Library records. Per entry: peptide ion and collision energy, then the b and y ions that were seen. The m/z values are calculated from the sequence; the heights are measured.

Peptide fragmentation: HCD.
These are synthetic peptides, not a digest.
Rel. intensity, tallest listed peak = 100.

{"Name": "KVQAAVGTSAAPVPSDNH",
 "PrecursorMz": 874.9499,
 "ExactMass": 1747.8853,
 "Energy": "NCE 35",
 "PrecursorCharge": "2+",
 "productMz": [156.08,228.17,270.12,356.23,385.15,427.27,472.18,498.30,569.23,597.37,654.39,668.30,755.44,765.35,836.39,842.47,907.43,913.51,984.55,994.46,1081.60,1095.51,1152.53,1180.67,1251.60,1322.63],
 "rel_int": [19,3,14,5,7,5,6,10,100,10,2,3,2,22,7,2,2,3,7,3,1,2,7,6,3,1],
 "label": ["y1","b2","y2","b3","y3","b4","y4","b5","y5","b6","b7","y6","b8","y7","y8","b9","y9","b10","b11","y10","b12","y11","y12","b13","y13","y14"]}

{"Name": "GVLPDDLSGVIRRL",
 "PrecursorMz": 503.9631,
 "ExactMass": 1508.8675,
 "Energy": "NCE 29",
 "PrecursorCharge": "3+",
 "productMz": [157.10,270.18,457.30,514.81,572.33,620.85,677.40],
 "rel_int": [8,4,6,9,10,100,16],
 "label": ["b2","b3","y8^2","y9^2","y10^2","y11^2","y12^2"]}

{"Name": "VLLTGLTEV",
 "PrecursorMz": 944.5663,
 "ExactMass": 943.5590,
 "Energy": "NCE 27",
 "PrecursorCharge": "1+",
 "productMz": [213.16,247.13,326.24,348.18,427.29,461.26,484.31,518.28,597.40,619.33,698.44,732.41,827.49,845.50],
 "rel_int": [19,5,19,25,24,7,100,16,86,57,45,36,53,5],
 "label": ["b2","y2","b3","y3","b4","y4","b5","y5","b6","y6","b7","y7","b8","y8"]}

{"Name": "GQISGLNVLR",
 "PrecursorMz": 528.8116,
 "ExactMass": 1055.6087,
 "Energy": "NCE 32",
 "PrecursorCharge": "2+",
 "productMz": [175.12,186.09,299.17,386.20,387.27,501.31,614.40,671.42,758.45,871.54],
 "rel_int": [6,62,8,2,3,10,5,30,100,53],
 "label": ["y1","b2","b3","b4","y3","y4","y5","y6","y7","y8"]}

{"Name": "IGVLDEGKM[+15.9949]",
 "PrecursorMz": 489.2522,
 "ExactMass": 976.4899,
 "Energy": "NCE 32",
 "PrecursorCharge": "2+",
 "productMz": [166.05,171.11,270.18,294.15,351.17,354.67,383.27,404.20,480.21,498.29,595.24,708.32,807.39,812.45,864.41],
 "rel_int": [62,56,52,20,38,6,3,2,36,2,92,100,23,2,94],
 "label": ["y1","b2","b3","y2","y3","y6^2","b4","y7^2","y4","b5","y5","y6","y7","b8","y8"]}

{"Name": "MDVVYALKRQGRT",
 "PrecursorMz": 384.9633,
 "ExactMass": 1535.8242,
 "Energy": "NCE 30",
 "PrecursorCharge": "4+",
 "productMz": [247.07,309.18,310.53,346.14,364.88,373.23,397.90,429.77,461.25,465.29,538.80,546.82,596.35],
 "rel_int": [7,1,1,4,5,12,4,17,2,43,5,100,87],
 "label": ["b2","y5^2","y8^3","b3","y9^3","y6^2","y10^3","y7^2","y4","y8^2","b9^2","y9^2","y10^2"]}

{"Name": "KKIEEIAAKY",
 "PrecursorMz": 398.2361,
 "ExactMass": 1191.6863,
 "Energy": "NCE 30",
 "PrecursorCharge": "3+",
 "productMz": [129.10,182.08,226.63,257.20,283.17,310.18,314.69,370.28,371.23,381.21,452.25,499.32,532.80,565.33,628.37,741.45,812.49,883.52],
 "rel_int": [100,12,2,3,2,25,1,2,2,19,40,2,1,7,16,2,2,2],
 "label": ["b2^2","y1","y4^2","b2","y5^2","y2","b5^2","b3","b6^2","y3","y4","b4","y9^2","y5","b5","b6","b7","b8"]}

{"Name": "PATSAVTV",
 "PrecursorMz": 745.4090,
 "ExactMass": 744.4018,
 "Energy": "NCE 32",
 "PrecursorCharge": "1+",
 "productMz": [169.10,219.13,270.14,318.20,357.18,428.21,527.28,577.32,628.33],
 "rel_int": [24,8,51,2,21,100,48,2,12],
 "label": ["b2","y2","b3","y3","b4","b5","b6","y6","b7"]}